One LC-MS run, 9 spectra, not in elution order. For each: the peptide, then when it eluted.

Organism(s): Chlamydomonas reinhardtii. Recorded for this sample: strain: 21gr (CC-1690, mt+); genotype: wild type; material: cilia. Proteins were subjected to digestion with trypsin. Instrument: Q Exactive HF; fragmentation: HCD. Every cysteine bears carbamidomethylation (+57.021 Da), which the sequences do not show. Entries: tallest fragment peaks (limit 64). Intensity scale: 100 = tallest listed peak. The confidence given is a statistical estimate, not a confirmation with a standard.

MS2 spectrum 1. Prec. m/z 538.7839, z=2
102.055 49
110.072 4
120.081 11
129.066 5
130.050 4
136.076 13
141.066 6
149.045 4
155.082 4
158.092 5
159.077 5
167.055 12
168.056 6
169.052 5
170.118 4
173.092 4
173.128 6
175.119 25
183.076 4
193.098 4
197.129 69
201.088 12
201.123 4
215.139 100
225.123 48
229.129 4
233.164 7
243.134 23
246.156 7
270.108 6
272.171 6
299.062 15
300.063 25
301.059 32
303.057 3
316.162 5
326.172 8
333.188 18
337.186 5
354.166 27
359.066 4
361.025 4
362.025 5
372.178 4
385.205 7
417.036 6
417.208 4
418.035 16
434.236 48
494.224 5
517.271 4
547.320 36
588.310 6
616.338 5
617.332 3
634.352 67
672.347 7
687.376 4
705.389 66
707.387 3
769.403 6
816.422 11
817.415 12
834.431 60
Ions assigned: 102.055 is a1, 141.066 is internal AS-H2O, 158.092 is y1-NH3, 159.077 is internal AS, 173.092 is internal EA-CO, 173.128 is internal SL-CO, 175.119 is y1, 183.076 is internal EA-H2O, 201.088 is internal EA, 201.123 is internal SL, 215.139 is a2, 225.123 is b2-H2O, 229.129 is y2-NH3, 243.134 is b2, 246.156 is y2, 316.162 is y3-NH3, 333.188 is y3, 354.166 is b3-H2O, 372.178 is b3, 417.208 is y4-NH3, 434.236 is y4, 547.320 is y5, 616.338 is y6-H2O, 634.352 is y6, 687.376 is y7-H2O, 705.389 is y7, 816.422 is y8-H2O, 834.431 is y8
Ranked matches:
1. ELEASLTSAR	0.99
Retention time: 30.8 min

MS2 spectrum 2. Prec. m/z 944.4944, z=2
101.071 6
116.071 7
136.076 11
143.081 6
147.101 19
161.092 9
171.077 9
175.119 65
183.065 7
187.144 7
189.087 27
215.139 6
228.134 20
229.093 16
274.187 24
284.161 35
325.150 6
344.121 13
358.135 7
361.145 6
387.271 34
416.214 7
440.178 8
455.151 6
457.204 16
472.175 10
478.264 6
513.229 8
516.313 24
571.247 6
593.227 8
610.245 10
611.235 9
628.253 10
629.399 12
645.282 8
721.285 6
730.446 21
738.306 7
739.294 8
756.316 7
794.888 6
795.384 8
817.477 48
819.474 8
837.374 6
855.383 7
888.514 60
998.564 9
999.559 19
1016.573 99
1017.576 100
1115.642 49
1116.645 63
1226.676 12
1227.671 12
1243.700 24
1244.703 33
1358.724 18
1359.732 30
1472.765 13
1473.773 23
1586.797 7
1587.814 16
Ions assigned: 101.071 is immonium Q, 161.092 is a2, 171.077 is b2-H2O, 175.119 is y1, 187.144 is internal TL-CO, 189.087 is b2, 215.139 is internal TL, 228.134 is internal LN, 229.093 is internal NN, 274.187 is y2, 284.161 is b3-H2O, 344.121 is internal NND, 358.135 is internal NDQ, 387.271 is y3, 416.214 is b4, 457.204 is internal LNND, 472.175 is internal NNDQ, 513.229 is b5-NH3, 516.313 is y4, 628.253 is b6-NH3, 629.399 is y5, 645.282 is b6, 730.446 is y6, 756.316 is b7-NH3, 817.477 is y7, 855.383 is b8-NH3, 888.514 is y8, 998.564 is y9-H2O, 1016.573 is y9, 1017.576 is y9 M+1, 1115.642 is y10, 1116.645 is y10 M+1, 1226.676 is y11-NH3, 1227.671 is y11-NH3 M+1, 1243.700 is y11, 1244.703 is y11 M+1, 1358.724 is y12, 1359.732 is y12 M+1, 1472.765 is y13
Ranked matches:
1. STLNNDQVQASTLELVR	0.99
Retention time: 106.1 min

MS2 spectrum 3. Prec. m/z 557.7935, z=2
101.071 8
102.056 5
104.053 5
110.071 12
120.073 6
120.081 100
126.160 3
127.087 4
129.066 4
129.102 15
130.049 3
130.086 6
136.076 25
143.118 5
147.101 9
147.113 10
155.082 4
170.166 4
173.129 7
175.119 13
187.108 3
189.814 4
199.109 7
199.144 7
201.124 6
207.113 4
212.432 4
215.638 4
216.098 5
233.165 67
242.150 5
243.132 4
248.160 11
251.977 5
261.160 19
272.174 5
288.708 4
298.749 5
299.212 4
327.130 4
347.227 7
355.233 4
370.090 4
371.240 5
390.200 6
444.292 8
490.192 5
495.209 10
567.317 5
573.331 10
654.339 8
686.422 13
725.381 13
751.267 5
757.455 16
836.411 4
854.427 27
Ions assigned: 102.056 is immonium E, 120.081 is immonium F, 129.102 is y1-H2O, 130.086 is y1-NH3, 136.076 is immonium Y, 147.113 is y1, 173.129 is internal VT-CO, 201.124 is internal VT, 216.098 is internal ASG, 233.165 is a2, 243.132 is internal LE, 248.160 is y2, 261.160 is b2, 347.227 is y3, 390.200 is b3, 567.317 is y5, 654.339 is y6, 725.381 is y7, 836.411 is y8-H2O, 854.427 is y8
Ranked matches:
1. FLEASGYVTK	0.99
Retention time: 55.1 min

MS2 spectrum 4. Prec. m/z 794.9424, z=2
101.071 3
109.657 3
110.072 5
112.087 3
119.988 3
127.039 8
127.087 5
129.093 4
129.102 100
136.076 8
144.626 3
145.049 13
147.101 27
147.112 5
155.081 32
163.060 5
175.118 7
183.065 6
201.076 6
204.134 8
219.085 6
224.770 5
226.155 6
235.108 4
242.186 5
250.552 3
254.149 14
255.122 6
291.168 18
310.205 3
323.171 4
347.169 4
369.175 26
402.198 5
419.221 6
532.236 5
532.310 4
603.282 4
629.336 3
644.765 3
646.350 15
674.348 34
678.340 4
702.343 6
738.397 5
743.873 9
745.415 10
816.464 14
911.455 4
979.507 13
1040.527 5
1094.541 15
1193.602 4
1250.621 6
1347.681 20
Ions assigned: 101.071 is immonium Q, 129.102 is y1-H2O, 136.076 is immonium Y, 147.112 is y1, 204.134 is y2, 242.186 is b2, 254.149 is internal PGV, 291.168 is y3, 369.175 is internal PGVD, 402.198 is y4-NH3, 419.221 is y4, 532.236 is internal PGVDY, 532.310 is y5, 629.336 is y6-NH3, 646.350 is y6, 674.348 is y13++, 738.397 is y14++, 745.415 is y7, 816.464 is y8, 979.507 is y9, 1040.527 is b10-NH3, 1094.541 is y10, 1193.602 is y11, 1250.621 is y12, 1347.681 is y13
Ranked matches:
1. LKPGVDYAVNLQSGK	0.99
Retention time: 64.4 min

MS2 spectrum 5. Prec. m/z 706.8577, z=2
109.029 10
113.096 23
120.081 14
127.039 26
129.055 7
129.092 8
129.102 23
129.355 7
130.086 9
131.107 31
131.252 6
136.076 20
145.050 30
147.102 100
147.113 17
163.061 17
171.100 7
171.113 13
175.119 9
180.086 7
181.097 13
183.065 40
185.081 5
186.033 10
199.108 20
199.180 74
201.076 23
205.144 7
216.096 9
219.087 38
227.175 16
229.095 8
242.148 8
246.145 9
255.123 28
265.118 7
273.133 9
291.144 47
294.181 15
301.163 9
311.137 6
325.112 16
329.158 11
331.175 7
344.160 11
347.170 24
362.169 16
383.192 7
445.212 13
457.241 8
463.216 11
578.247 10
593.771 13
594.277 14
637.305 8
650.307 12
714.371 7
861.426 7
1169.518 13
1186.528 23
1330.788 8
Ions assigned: 120.081 is immonium F, 129.102 is y1-H2O, 130.086 is y1-NH3, 136.076 is immonium Y, 147.113 is y1, 199.180 is a2, 227.175 is b2, 294.181 is y2, 457.241 is y3, 593.771 is y9++, 594.277 is y9++ M+1, 650.307 is y10++, 714.371 is y5, 1169.518 is y9-NH3, 1186.528 is y9
Ranked matches:
1. LINNEDKEYFK	0.99
Retention time: 30.7 min

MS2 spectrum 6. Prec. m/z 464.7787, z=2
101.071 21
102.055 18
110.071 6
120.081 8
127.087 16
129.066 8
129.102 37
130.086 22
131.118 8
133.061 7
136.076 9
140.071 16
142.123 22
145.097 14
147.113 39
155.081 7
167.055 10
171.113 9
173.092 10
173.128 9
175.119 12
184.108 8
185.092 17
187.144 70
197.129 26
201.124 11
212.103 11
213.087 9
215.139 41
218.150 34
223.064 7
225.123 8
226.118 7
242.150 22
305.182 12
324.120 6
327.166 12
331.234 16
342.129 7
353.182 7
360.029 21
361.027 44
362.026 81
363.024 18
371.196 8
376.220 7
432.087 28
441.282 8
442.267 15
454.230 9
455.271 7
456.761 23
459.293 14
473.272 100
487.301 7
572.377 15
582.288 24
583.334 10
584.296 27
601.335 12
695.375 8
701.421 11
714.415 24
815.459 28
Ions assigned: 101.071 is immonium Q, 129.102 is y1-H2O, 130.086 is y1-NH3, 147.113 is y1, 187.144 is a2, 197.129 is b2-H2O, 215.139 is b2, 226.118 is internal PAG, 305.182 is y3, 327.166 is internal PAGT, 376.220 is y4, 473.272 is y5, 601.335 is y6, 714.415 is y7, 815.459 is y8
Ranked matches:
1. ITIQPAGTK	0.99
Likely co-fragmented peptide: QTEIQIAK [z=2] - 218.150 is y2, 331.234 is y3, 459.293 is y4, 572.377 is y5, 701.421 is y6
Retention time: 16.4 min

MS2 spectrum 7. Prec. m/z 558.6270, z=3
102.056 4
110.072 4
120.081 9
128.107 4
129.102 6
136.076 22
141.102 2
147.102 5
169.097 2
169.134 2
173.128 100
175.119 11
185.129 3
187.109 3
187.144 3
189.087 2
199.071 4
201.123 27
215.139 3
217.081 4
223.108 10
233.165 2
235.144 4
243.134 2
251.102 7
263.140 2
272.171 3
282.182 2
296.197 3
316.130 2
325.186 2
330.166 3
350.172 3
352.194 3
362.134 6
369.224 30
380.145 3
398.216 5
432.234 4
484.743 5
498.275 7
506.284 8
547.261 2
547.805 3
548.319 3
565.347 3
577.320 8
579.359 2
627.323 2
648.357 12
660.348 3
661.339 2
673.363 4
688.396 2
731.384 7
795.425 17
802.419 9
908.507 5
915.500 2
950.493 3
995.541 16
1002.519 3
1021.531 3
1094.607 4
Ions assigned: 102.056 is immonium E, 110.072 is immonium H, 120.081 is immonium F, 136.076 is immonium Y, 169.097 is internal VS-H2O, 173.128 is a2, 175.119 is y1, 187.109 is internal VS, 189.087 is internal ES-CO, 199.071 is internal ES-H2O, 201.123 is b2, 215.139 is internal LE-CO, 217.081 is internal ES, 223.108 is internal SY-CO, 235.144 is internal YV-CO, 243.134 is internal LE, 251.102 is internal SY, 263.140 is internal YV, 272.171 is y2, 330.166 is b3, 350.172 is internal SYV, 352.194 is y3-NH3, 362.134 is internal ESY-H2O, 369.224 is y3, 380.145 is internal ESY, 398.216 is y7++, 498.275 is y9++, 506.284 is y4, 547.805 is y10++, 577.320 is y5, 648.357 is y6, 795.425 is y7, 908.507 is y8, 995.541 is y9, 1094.607 is y10
Ranked matches:
1. SLESYVSLFAAHPPR	0.99
Retention time: 113.9 min

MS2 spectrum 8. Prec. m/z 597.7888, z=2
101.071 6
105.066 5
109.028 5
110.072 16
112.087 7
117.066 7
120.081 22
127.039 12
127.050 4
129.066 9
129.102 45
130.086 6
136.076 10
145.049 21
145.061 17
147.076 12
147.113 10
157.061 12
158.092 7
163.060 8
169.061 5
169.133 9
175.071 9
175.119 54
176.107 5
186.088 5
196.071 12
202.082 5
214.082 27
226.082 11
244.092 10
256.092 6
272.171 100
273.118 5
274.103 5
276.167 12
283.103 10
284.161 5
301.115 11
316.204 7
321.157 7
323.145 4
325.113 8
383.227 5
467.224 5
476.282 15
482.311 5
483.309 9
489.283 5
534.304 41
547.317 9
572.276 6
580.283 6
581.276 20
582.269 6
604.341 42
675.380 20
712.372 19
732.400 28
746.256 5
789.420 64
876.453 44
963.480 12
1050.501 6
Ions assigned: 101.071 is internal GA-CO, 112.087 is immonium R-NH3, 117.066 is a2, 127.050 is b2-H2O, 129.066 is internal GA, 145.061 is b2, 147.076 is internal SS-CO, 157.061 is internal SS-H2O, 158.092 is y1-NH3, 175.071 is internal SS, 175.119 is y1, 186.088 is internal GGA, 202.082 is internal SGG, 214.082 is b3-H2O, 273.118 is internal SGGA, 276.167 is y2, 301.115 is b4-H2O, 476.282 is y4, 547.317 is y5, 604.341 is y6, 675.380 is y7, 732.400 is y8, 789.420 is y9, 876.453 is y10, 963.480 is y11
Ranked matches:
1. GSSSSGGAGASLTR	0.99
Retention time: 6.5 min

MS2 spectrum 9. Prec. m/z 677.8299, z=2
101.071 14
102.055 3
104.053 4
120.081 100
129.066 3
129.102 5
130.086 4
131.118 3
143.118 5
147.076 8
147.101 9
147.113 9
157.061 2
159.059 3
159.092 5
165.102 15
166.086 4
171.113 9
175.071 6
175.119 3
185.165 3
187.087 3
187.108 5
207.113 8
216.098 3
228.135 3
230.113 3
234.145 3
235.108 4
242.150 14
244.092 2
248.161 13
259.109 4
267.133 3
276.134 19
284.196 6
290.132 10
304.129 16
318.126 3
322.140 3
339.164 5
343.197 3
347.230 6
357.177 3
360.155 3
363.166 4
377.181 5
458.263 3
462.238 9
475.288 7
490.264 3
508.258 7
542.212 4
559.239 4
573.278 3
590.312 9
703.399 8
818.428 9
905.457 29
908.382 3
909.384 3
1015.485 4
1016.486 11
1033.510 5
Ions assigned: 101.071 is immonium Q, 120.081 is immonium F, 129.102 is y1-H2O, 130.086 is y1-NH3, 147.076 is a2, 147.113 is y1, 157.061 is b2-H2O, 175.071 is b2, 207.113 is internal SF-CO, 216.098 is internal QS, 228.135 is internal QV, 235.108 is internal SF, 244.092 is internal DQ, 248.161 is y2, 276.134 is internal FQ, 304.129 is b3-H2O, 322.140 is b3, 343.197 is y6-H2O++, 347.230 is y3, 357.177 is internal LDQ, 363.166 is internal SFQ, 458.263 is y4-NH3, 475.288 is y4, 508.258 is y9-H2O++, 590.312 is y5, 703.399 is y6, 818.428 is y7, 905.457 is y8, 1016.486 is y9-NH3, 1033.510 is y9
Ranked matches:
1. SSFQSDLDQVTK	0.99
Retention time: 66.1 min